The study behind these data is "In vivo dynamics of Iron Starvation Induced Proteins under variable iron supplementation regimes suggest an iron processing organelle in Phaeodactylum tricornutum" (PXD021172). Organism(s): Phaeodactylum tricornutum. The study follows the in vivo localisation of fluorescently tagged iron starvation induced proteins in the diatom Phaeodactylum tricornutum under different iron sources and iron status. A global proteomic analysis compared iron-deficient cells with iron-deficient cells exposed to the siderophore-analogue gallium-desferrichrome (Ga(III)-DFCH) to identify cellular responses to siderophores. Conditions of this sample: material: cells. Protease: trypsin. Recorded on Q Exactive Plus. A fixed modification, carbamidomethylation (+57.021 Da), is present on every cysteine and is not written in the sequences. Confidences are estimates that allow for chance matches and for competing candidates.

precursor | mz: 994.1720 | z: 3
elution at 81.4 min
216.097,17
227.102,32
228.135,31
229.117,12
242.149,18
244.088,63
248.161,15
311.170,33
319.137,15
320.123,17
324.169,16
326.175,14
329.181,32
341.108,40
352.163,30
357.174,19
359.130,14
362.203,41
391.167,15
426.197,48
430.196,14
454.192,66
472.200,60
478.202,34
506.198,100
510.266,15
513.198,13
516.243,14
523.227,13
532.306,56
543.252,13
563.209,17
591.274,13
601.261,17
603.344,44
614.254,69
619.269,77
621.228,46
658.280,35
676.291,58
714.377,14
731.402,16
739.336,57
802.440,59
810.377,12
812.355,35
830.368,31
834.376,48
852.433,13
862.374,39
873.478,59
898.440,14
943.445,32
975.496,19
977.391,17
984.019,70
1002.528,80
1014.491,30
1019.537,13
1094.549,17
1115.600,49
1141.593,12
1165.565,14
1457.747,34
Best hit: AAGDDTWILAPGVGAQGGDLLEAAQAGLNTK (90%)
Mods: none | Calculated mass: 2979.4938 Da | Share of listed intensity explained: 41% | Backbone bonds with an ion: 13 of 30 | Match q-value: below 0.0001 | Order not shown by the fragments: A1-I8, P11-Q16, G17-L20, G27-L28, T30-K31
Labelled peaks: 248.161 = y2, 362.203 = y3, 532.306 = y5, 603.344 = y6, 731.402 = y7, 802.440 = y8, 873.478 = y9, 1002.528 = y10, 1115.600 = y11, 1457.747 = y15, 984.019 = y21^2, 1019.537 = y22^2, 830.368 = b8, 943.445 = b9, 1014.491 = b10, 714.377 = y7-NH3, 975.496 = y21-NH3^2, 513.198 = b6-H2O, 812.355 = b8-H2O, 228.135 = internal VGA, 242.149 = internal AGL, 311.170 = internal PGVG, 329.181 = internal LNT, 510.266 = internal PGVGAQ, 516.243 = internal DTWI